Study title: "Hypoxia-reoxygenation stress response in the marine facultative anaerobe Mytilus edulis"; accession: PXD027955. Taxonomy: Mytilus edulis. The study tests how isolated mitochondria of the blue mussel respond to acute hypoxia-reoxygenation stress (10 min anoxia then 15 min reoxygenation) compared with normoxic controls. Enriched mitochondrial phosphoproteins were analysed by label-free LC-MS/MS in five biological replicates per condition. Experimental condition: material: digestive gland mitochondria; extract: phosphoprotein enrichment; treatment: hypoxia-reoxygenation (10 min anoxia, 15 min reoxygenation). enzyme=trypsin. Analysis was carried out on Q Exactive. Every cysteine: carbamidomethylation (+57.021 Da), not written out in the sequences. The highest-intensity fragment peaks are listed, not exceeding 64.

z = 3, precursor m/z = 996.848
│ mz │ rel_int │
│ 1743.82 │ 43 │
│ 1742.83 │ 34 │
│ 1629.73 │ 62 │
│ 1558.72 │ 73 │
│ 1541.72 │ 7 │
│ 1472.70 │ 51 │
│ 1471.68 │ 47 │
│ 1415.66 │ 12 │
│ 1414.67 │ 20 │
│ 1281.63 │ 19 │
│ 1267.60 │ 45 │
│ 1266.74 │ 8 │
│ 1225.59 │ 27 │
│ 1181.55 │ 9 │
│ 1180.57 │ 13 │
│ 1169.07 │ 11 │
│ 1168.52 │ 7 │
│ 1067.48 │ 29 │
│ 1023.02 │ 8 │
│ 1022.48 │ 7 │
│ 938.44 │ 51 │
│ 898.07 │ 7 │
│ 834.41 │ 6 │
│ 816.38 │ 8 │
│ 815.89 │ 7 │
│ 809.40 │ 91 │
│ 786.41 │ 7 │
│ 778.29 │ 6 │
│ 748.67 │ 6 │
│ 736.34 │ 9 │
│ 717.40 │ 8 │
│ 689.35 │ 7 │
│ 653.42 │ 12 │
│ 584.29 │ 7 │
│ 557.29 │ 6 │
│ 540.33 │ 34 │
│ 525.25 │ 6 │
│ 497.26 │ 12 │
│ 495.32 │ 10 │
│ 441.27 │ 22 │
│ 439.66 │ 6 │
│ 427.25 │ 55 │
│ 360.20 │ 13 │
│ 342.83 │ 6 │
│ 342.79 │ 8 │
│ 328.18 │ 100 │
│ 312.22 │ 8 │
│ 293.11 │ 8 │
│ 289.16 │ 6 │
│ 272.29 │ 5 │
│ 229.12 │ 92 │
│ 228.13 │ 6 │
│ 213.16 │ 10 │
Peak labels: {"289.16": "y2", "360.20": "y3", "497.26": "y4", "584.29": "y5", "809.40": "y7", "938.44": "y8", "1067.48": "y9", "1180.57": "y10", "1267.60": "y11", "1414.67": "y12", "1471.68": "y13", "736.34": "y13++", "1558.72": "y14", "1629.73": "y15", "1742.83": "y16", "1022.48": "y19++", "1281.63": "y23++", "229.12": "b2", "328.18": "b3", "427.25": "b4", "540.33": "b5", "653.42": "b6", "525.25": "y9-H2O++", "213.16": "int LV", "293.11": "int YE", "312.22": "int LVV", "1472.70": "y13 M+1", "1743.82": "y16 M+1"}
Suggested sequence: DLVVLLYETSLLASGFSLEEPQSHANR
Confidence in the match: 0.99
Mods: none
Molecular formula: C133H210N34O44
Theoretical neutral mass: 2987.5240 Da
Intensity explained: 81%
Backbone bonds with an ion: 20 of 26
Protein match: HSP90A (MEDL_57432, A0A8S3UNI6)
Location: 910-936
Order not shown by the fragments: D1-L2, Y7-E8, T9-L11, P21-Q22, N26-R27